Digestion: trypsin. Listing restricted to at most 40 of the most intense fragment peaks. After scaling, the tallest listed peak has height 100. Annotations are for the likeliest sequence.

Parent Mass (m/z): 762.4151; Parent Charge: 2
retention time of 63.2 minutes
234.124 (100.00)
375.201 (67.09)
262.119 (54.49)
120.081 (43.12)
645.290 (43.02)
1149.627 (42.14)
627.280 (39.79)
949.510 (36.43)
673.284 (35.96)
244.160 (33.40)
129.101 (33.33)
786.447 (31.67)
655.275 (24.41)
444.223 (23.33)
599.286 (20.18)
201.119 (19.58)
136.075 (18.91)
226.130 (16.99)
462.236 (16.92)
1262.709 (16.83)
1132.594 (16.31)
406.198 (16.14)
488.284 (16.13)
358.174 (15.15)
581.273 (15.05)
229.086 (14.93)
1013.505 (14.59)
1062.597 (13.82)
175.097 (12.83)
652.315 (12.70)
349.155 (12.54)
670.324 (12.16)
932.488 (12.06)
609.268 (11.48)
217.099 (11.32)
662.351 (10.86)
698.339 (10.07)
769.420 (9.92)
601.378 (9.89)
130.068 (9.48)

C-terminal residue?
N, that is, asparagine.

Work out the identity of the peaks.
488.284: y4 | 786.447: y7 | 949.510: y8 | 1062.597: y9 | 1262.709: y11 | 262.119: b2 | 375.201: b3 | 462.236: b4 | 1149.627: b10 | 769.420: y7-NH3 | 932.488: y8-NH3 | 358.174: b3-NH3 | 444.223: b4-H2O | 1132.594: b10-NH3 | 234.124: a2 | 120.081: imm. F | 136.075: imm. Y

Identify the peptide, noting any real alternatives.
1. NFLSLYGQLLNKN, 99%

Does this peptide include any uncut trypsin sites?
No cut occurred after K12, so the count is 1.

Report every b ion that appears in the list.
b2, b3, b4 and b10.

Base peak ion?
The peak at m/z 234.124 belongs to a2, i.e. the first 2 residues (NF), charge 1+, minus CO.